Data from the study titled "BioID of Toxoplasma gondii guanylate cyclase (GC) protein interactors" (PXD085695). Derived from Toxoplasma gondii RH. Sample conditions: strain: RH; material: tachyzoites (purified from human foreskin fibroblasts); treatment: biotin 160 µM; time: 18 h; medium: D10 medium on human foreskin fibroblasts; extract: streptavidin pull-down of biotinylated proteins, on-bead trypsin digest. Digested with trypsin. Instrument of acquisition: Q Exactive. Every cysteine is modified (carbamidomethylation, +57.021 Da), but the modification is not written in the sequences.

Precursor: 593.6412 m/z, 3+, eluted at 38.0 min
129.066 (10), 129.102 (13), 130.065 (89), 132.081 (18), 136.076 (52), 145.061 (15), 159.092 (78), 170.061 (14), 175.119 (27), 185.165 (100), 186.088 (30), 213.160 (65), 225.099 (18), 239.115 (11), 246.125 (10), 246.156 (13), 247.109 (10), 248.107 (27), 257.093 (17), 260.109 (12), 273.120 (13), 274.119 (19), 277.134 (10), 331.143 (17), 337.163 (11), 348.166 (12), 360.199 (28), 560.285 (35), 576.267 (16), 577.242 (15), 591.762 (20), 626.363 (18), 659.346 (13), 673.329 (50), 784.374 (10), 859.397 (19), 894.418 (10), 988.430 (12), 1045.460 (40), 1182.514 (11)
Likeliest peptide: VLVLATHGEGEPTDNAR
Match confidence: 99%
Formula: C75H123N23O27
Calculated monoisotopic mass: 1777.8959 Da
Precursor mass error: +3.3 ppm
Matched intensity: 45%
Cleavages seen: 10 of 16
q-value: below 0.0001
Protein match: NADPH--hemoprotein reductase (BN1205_070320, B9PQP5)
Position in protein: 133-149
Taxon: Toxoplasma gondii
Neutral mass: 1777.902 Da
Residues the ladder does not order: V1-L2, V3-T6, G10-E11, T13-D14
Peaks accounted for: 175.119 y1, 246.156 y2, 360.199 y3, 576.267 y5, 673.329 y6, 337.163 y6++, 859.397 y8, 988.430 y9, 1045.460 y10, 1182.514 y11, 591.762 y11++, 213.160 b2, 185.165 a2, 186.088 internal NA, 239.115 internal TH